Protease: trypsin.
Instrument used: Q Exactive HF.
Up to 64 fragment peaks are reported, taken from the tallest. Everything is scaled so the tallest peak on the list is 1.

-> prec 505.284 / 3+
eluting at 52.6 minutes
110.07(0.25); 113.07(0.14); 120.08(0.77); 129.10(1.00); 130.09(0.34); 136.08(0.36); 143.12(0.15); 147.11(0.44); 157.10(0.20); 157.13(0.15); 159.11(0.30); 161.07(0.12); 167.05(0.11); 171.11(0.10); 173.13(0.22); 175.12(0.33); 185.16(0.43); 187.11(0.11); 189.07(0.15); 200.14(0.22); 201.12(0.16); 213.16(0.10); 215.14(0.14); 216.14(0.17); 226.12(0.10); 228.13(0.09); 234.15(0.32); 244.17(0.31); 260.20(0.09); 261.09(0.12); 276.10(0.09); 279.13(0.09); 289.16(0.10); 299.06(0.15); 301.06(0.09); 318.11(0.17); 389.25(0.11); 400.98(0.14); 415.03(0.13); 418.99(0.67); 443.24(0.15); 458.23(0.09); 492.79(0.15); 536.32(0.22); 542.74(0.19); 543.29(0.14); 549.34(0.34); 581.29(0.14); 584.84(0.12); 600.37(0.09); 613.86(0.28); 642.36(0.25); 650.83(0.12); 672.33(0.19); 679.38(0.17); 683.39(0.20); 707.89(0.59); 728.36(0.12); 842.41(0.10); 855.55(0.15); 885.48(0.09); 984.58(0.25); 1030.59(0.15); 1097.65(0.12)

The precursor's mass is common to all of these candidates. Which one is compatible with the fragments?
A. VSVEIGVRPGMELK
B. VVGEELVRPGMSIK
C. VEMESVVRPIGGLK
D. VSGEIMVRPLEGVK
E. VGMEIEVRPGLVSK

VGMEIEVRPGLVSK, labeled E. Series b and y, matched ions: 4 for A, 3 for B, 5 for C, 3 for D and 11 for E.

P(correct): 99%
Peak annotations: 129.10 [a2], 130.09 [y1-17], 147.11 [y1], 157.10 [b2], 215.14 [y4-17^2], 216.14 [y2-18], 234.15 [y2], 318.11 [GME internal], 492.79 [y9^2], 549.34 [y10^2], 600.37 [y6], 613.86 [y11^2], 679.38 [y12^2], 707.89 [y13^2], 855.55 [y8], 984.58 [y9]